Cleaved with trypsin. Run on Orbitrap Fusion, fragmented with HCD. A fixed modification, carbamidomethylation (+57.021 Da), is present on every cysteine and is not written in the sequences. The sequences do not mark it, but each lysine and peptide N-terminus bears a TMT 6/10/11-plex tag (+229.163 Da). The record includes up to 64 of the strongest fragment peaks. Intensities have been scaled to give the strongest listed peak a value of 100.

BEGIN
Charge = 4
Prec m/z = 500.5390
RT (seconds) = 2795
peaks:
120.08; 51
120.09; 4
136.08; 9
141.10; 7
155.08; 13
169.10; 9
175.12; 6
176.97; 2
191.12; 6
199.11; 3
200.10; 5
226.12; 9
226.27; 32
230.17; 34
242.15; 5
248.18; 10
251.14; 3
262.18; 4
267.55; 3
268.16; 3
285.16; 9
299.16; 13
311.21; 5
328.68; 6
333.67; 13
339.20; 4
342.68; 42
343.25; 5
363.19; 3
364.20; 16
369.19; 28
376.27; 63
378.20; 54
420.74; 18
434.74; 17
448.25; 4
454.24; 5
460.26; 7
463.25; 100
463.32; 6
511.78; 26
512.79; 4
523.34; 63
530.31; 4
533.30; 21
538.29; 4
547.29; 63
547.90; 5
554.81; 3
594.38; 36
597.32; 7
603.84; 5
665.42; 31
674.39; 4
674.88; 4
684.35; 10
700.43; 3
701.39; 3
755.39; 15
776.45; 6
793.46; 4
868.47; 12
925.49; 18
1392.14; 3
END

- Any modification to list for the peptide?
  The answer is no.

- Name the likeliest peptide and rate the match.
  ETHSALGPALQAAFK [99%]

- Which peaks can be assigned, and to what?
  m/z 376.27: y1
m/z 523.34: y2
m/z 262.18: y2^2
m/z 594.38: y3
m/z 665.42: y4
m/z 460.26: b2
m/z 597.32: b3
m/z 299.16: b3^2
m/z 684.35: b4
m/z 342.68: b4^2
m/z 755.39: b5
m/z 378.20: b5^2
m/z 868.47: b6
m/z 434.74: b6^2
m/z 925.49: b7
m/z 463.25: b7^2
m/z 511.78: b8^2
m/z 547.29: b9^2
m/z 603.84: b10^2
m/z 776.45: y5-NH3
m/z 333.67: b4-H2O^2
m/z 369.19: b5-H2O^2
m/z 454.24: b7-H2O^2
m/z 538.29: b9-H2O^2
m/z 141.10: PA-CO internal
m/z 155.08: GP internal
m/z 169.10: PA internal
m/z 200.10: QA internal
m/z 226.12: GPA internal
m/z 242.15: LQ internal
m/z 268.16: LGP internal
m/z 339.20: ALGP internal
m/z 120.08: immonium F
m/z 230.17: cleaved tag

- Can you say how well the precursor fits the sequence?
  The m/z should be 500.5399 in theory, so the error is -1.8 ppm.

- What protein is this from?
  Protein transport protein Sec24B (SEC24B, O95487), residues 785 to 799.